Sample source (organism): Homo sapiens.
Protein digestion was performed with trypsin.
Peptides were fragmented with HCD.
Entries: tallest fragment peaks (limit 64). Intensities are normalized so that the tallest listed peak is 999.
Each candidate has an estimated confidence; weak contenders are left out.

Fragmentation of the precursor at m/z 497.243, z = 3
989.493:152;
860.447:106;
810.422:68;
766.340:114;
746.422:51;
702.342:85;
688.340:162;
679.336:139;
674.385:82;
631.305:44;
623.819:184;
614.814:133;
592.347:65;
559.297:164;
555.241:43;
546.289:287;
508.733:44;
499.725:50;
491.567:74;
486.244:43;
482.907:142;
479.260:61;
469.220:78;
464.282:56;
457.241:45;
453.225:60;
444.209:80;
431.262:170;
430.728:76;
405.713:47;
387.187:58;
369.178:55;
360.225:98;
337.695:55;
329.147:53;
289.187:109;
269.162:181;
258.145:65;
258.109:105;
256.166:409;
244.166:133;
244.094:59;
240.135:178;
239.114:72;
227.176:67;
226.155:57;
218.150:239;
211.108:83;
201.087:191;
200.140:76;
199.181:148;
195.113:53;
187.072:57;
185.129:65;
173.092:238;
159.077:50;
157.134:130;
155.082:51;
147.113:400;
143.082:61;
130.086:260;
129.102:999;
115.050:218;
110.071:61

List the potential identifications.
{"(carb)-AEEKEGEKDAAAAK": "very strong"}

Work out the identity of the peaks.
115.050 [b1]; 129.102 [y1-H2O]; 130.086 [y1-NH3]; 147.113 [y1]; 200.140 [y2-H2O]; 218.150 [y2]; 244.094 [b2]; 258.109 [DAA internal]; 289.187 [y3]; 329.147 [DAAA internal]; 337.695 [y7++]; 360.225 [y4]; 369.178 [EEK-H2O internal]; 387.187 [EEK internal]; 430.728 [y9++]; 431.262 [y5]; 444.209 [EKEG internal]; 486.244 [y10-H2O++]; 491.567 [precursor-NH3+++]; 546.289 [y6]; 559.297 [y11++]; 614.814 [y12-H2O++]; 623.819 [y12++]; 674.385 [y7]; 679.336 [y13-H2O++]; 688.340 [y13++]; 860.447 [y9]; 989.493 [y10]

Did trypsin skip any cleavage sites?
The peptide has 2, after K4 and K8.

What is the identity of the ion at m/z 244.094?
The peak at m/z 244.094 is assigned to b2, which represents the first 2 residues (AE), charge 1+.

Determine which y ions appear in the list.
y1, y2, y3, y4, y5, y6, y7, y9, y10, y11, y12 and y13.

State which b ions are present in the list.
b1 and b2.